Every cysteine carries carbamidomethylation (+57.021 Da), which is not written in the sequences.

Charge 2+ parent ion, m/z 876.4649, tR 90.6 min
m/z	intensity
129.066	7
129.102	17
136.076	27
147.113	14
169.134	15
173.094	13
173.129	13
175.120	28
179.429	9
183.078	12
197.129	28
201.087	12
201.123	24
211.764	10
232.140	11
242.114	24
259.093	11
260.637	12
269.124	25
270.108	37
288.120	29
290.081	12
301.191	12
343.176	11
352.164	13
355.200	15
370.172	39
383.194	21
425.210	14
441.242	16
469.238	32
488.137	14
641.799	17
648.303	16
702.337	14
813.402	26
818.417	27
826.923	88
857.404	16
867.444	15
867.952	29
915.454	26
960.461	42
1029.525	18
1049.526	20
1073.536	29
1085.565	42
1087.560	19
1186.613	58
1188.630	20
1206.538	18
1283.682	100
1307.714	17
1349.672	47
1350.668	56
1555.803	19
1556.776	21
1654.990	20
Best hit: VPGNTPLLFSTYVMGR
Match confidence: secure, 99%
Modifications: none
Molecular formula: C80H126N20O22S
Matched intensity: 47%
Cleavages seen: 9 of 15
Source protein: Cholesterol 24-hydroxylase (Cyp46a1, Q9WVK8)
Neutral mass: 1750.915 Da
Order not shown by the fragments: G3-T5, S10-M14
Peak labels: 136.076 -> imm Y, 169.134 -> a2, 175.120 -> y1, 197.129 -> b2, 232.140 -> y2, 269.124 -> int. PGN, 370.172 -> int. PGNT, 441.242 -> a5, 469.238 -> b5, 813.402 -> y7, 818.417 -> y15-NH3^2, 826.923 -> y15^2, 867.444 -> parent-H2O^2, 867.952 -> parent-NH3^2, 960.461 -> y8, 1073.536 -> y9, 1186.613 -> y10, 1283.682 -> y11, 1555.803 -> y14
Looks chimeric with: EASIYTGITLSEYFR/2 at m/z 875.44, with 201.087 -> b2, 288.120 -> b3, 915.454 -> y7, 1085.565 -> y9, 1349.672 -> y11

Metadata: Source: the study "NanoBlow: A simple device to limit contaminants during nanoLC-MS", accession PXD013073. The sample was taken from Mus musculus. Recorded for this sample: material: brain tryptic digest; dose: 100 ng peptide injected. Protein digestion was performed with trypsin. MS2 spectra: HCD, acquired on Q Exactive.